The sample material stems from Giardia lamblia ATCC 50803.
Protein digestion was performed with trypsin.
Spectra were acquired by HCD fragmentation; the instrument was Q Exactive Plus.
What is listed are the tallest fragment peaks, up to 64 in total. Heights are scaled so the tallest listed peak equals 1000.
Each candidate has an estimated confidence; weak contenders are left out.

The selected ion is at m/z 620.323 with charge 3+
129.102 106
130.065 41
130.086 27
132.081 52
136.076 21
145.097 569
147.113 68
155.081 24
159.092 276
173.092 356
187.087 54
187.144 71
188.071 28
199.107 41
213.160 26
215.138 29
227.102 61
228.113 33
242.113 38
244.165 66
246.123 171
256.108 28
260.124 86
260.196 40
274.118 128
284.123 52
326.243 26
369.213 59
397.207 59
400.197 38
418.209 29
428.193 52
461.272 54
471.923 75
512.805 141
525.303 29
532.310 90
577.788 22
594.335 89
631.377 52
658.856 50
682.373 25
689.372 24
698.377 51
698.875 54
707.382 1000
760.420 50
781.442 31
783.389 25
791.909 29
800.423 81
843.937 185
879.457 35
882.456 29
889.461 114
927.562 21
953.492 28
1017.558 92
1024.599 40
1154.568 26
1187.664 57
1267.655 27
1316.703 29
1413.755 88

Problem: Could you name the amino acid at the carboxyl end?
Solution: K, that is, lysine.

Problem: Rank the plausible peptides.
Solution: TASWPEGLKEEVASNLK
How sure: very high

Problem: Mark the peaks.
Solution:
147.113	y1
260.196	y2
461.272	y4
532.310	y5
631.377	y6
760.420	y7
889.461	y8
1017.558	y9
1187.664	y11
594.335	y11++
1316.703	y12
658.856	y12++
1413.755	y13
707.382	y13++
800.423	y14++
843.937	y15++
879.457	y16++
173.092	b2
260.124	b3
129.102	y1-H2O
130.086	y1-NH3
698.377	y13-H2O++
698.875	y13-NH3++
791.909	y14-NH3++
155.081	b2-H2O
242.113	b3-H2O
428.193	b4-H2O
145.097	a2
199.107	int. PE-CO
227.102	int. PE
246.123	int. SW-CO
256.108	int. SW-H2O
274.118	int. SW
284.123	int. PEG
397.207	int. PEGL
525.303	int. PEGLK
159.092	imm. W